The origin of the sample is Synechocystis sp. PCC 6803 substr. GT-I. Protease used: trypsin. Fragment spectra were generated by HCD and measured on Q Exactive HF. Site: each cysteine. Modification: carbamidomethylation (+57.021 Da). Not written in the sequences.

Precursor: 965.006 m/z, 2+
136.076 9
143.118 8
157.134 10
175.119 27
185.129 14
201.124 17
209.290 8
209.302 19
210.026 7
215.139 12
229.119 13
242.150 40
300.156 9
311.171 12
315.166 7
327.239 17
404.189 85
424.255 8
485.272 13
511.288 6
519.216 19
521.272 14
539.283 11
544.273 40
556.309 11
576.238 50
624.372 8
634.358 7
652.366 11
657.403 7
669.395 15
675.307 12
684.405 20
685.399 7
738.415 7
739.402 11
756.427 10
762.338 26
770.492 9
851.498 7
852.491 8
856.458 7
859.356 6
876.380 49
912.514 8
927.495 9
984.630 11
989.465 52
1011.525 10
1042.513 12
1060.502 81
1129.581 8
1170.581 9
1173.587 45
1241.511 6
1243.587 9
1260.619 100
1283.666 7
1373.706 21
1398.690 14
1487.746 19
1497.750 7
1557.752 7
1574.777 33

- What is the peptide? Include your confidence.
    ALGLSNLSLALNSVGN[Deamidated]GGDR, probability 99%

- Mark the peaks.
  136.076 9 ?
143.118 8 ?
157.134 10 a2
175.119 27 y1
185.129 14 b2
201.124 17 internal LS
209.290 8 ?
209.302 19 ?
210.026 7 ?
215.139 12 ?
229.119 13 ?
242.150 40 b3
300.156 9 ?
311.171 12 ?
315.166 7 internal LSN
327.239 17 ?
404.189 85 y4
424.255 8 b5-H2O
485.272 13 ?
511.288 6 ?
519.216 19 y5
521.272 14 ?
539.283 11 b6-NH3
544.273 40 ?
556.309 11 b6
576.238 50 y6
624.372 8 ?
634.358 7 ?
652.366 11 b7-NH3
657.403 7 ?
669.395 15 b7
675.307 12 y7
684.405 20 ?
685.399 7 ?
738.415 7 b8-H2O
739.402 11 b8-NH3
756.427 10 b8
762.338 26 y8
770.492 9 ?
851.498 7 b9-H2O
852.491 8 b9-NH3
856.458 7 ?
859.356 6 y9-NH3
876.380 49 y9
912.514 8 ?
927.495 9 ?
984.630 11 ?
989.465 52 y10
1011.525 10 ?
1042.513 12 ?
1060.502 81 y11
1129.581 8 ?
1170.581 9 ?
1173.587 45 y12
1241.511 6 ?
1243.587 9 y13-NH3
1260.619 100 y13
1283.666 7 ?
1373.706 21 y14
1398.690 14 ?
1487.746 19 y15
1497.750 7 ?
1557.752 7 y16-NH3
1574.777 33 y16

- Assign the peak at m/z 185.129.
  The peak at m/z 185.129 is b2: the first 2 residues (AL), charge 1+.

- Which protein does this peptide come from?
  Histidine--tRNA ligase (hisS, Q55653), residues 154 to 173.

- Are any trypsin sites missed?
  None present.